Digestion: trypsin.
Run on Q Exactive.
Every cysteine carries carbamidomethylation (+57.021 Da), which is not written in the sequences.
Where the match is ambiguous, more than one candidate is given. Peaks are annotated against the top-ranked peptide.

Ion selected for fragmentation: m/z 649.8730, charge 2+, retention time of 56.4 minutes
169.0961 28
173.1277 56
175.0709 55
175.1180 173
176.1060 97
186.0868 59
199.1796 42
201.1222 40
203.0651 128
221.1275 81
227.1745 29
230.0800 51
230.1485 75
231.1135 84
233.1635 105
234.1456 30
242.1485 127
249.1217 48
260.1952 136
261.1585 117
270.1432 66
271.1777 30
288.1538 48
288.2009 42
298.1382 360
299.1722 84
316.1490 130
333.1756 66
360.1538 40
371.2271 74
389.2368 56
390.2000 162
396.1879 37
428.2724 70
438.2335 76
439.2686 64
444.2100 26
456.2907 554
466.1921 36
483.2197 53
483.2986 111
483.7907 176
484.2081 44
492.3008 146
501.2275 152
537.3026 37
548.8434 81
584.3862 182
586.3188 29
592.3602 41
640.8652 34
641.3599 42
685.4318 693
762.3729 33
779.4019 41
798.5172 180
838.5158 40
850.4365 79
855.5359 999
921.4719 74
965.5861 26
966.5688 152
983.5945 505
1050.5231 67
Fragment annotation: y1 = 175.1180, y2 = 288.2009, y4 = 456.2907, y5 = 584.3862, y6 = 685.4318, y7 = 798.5172, y8 = 855.5359, y8++ = 428.2724, y9 = 983.5945, y9++ = 492.3008, y10++ = 548.8434, y11++ = 592.3602, b2 = 203.0651, b3 = 316.1490, b4 = 444.2100, b5 = 501.2275, y2-NH3 = 271.1777, y4-NH3 = 439.2686, y8-NH3 = 838.5158, y9-H2O = 965.5861, y9-NH3 = 966.5688, y9-H2O++ = 483.2986, y9-NH3++ = 483.7907, b3-H2O = 298.1382, b5-H2O = 483.2197, a2 = 175.0709, a3 = 288.1538, prec-H2O++ = 640.8652, prec-NH3++ = 641.3599, PA internal = 169.0961, SI-CO internal = 173.1277, QG internal = 186.0868, SI internal = 201.1222, TK internal = 230.1485, IQ internal = 242.1485, IQG internal = 299.1722
Likeliest peptide: DSIQGITKPAIR (99%)
Mods: none; Molecular formula: C56H99N17O18; Error: -3.0 ppm; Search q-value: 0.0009; Measured neutral mass: 1297.731 Da